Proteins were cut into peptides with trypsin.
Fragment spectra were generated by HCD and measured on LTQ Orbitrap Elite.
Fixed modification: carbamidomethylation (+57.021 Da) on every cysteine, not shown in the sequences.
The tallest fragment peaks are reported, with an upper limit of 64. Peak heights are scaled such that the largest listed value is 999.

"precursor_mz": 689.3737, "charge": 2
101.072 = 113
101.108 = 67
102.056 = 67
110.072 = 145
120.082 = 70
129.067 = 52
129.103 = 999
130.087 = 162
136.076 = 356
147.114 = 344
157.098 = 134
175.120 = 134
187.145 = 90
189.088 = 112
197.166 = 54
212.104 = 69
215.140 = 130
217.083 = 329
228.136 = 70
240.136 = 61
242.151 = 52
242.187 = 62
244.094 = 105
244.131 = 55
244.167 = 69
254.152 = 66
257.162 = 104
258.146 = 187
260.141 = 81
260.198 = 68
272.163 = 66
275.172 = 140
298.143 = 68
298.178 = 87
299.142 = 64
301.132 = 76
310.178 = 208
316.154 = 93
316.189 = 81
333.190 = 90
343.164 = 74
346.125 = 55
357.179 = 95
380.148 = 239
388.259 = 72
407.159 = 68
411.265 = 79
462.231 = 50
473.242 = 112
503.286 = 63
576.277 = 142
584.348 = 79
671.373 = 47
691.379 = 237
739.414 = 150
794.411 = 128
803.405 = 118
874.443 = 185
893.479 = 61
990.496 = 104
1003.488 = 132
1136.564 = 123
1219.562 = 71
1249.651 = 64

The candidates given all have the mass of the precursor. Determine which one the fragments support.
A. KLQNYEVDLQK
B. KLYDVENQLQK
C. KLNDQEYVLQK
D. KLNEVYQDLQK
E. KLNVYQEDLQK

Choice D (KLNEVYQDLQK).

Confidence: 99%
Ions assigned: 147.114: y(1) | 275.172: y(2) | 388.259: y(3) | 503.286: y(4) | 794.411: y(6) | 893.479: y(7) | 1136.564: y(9) | 1249.651: y(10) | 242.187: b(2) | 584.348: b(5) | 990.496: b(8) | 129.103: y(1)-H2O | 130.087: y(1)-NH3 | 257.162: y(2)-H2O | 258.146: y(2)-NH3 | 101.108: a(1) | 343.164: NEV internal | 357.179: LNE internal | 407.159: YQD internal | 101.072: immonium Q | 102.056: immonium E | 136.076: immonium Y
Apparently also in the isolation window: GVSEEANLNETGR/2 at m/z 688.33, with 157.098: b(2) | 175.120: y(1) | 244.131: b(3) | 333.190: y(3) | 462.231: y(4) | 576.277: y(5) | 803.405: y(7) | 874.443: y(8) | 1003.488: y(9) | 1219.562: y(11)